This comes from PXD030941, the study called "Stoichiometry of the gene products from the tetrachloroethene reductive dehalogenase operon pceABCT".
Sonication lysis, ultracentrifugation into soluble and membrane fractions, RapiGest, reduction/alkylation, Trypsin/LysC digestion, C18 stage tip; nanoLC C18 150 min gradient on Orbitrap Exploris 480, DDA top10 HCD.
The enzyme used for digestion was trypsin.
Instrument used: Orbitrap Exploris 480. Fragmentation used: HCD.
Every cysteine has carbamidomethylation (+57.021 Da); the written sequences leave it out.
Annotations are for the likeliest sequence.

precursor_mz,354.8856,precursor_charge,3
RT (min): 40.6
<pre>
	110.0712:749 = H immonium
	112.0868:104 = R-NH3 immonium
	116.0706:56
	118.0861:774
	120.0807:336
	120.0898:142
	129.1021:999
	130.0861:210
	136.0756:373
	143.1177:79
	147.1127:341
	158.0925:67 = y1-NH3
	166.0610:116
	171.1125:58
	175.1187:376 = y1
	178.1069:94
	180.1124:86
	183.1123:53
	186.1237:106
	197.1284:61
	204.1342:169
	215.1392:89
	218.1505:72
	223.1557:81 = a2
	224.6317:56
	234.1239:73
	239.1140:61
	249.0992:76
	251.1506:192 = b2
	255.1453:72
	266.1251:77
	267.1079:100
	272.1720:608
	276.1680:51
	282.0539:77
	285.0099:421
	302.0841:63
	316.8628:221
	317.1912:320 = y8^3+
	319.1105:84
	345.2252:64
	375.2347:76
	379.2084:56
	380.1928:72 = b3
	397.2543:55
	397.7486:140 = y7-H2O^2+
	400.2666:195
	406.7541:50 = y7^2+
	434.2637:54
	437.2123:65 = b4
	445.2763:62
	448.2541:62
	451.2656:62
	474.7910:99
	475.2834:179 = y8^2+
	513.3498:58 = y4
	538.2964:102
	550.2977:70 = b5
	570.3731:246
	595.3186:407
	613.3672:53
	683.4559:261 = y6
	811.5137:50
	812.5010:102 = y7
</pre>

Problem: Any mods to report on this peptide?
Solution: No, nothing to report.

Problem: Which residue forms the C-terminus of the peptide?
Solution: Arginine, written R.

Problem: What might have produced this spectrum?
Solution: LHEGLPKIR
ID confidence: 0.99
Runners-up: nothing close